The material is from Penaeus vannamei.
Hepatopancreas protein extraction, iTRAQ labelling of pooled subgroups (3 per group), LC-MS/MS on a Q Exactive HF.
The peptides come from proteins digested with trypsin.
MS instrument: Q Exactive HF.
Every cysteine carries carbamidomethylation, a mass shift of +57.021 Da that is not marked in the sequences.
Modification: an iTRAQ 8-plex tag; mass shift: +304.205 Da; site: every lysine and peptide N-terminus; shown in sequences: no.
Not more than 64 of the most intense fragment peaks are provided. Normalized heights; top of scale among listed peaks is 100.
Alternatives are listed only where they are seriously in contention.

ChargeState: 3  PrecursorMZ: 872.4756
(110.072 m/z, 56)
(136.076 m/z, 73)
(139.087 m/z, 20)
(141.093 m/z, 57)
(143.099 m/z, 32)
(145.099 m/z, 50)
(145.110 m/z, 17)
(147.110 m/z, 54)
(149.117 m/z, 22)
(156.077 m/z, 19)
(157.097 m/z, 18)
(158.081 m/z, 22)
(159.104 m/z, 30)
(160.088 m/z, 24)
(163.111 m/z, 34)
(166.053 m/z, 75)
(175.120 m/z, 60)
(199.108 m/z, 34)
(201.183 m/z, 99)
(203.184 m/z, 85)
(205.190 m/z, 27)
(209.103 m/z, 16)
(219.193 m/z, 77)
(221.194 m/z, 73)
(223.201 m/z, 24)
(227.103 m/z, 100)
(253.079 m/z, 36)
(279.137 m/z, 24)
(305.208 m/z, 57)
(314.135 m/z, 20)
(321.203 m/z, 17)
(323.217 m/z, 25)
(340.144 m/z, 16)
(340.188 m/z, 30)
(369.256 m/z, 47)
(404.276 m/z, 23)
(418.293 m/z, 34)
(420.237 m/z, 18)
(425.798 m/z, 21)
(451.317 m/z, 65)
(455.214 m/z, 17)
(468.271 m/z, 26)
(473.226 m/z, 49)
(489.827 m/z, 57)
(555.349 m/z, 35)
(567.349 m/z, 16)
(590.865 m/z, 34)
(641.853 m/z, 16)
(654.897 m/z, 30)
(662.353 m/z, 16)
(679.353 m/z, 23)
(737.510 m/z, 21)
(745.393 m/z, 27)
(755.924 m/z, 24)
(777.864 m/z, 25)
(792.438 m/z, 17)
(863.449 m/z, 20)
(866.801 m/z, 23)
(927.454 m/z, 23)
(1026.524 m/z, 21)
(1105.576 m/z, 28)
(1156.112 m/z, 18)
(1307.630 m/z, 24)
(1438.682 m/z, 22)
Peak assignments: 175.120 is y1 +R; 679.353 is y5; 792.438 is y6 +I; 1105.576 is y9 +ANQ; 1307.630 is y11 +SD; 737.510 is b1 +K; 369.256 is b1^2; 425.798 is b2^2 +L; 489.827 is b3^2 +Q; 555.349 is b4^2 +M; 590.865 is b5^2 +A; 654.897 is b6^2 +Q; 755.924 is b8^2 +SD; 866.801 is precursor-NH3^3; 136.076 is imm Y
Match: KLQMAQSDANQINNLYR
Assignment confidence: high
Lower-ranked matches: nothing close
Mods: only the fixed ones | Formula: C98[13C]14H187N33[15N]2O34S | Calculated monoisotopic mass: 2614.4111 Da | Error: -2.3 ppm | Matched intensity: 23% | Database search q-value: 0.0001 | Measured neutral mass: 2614.405 Da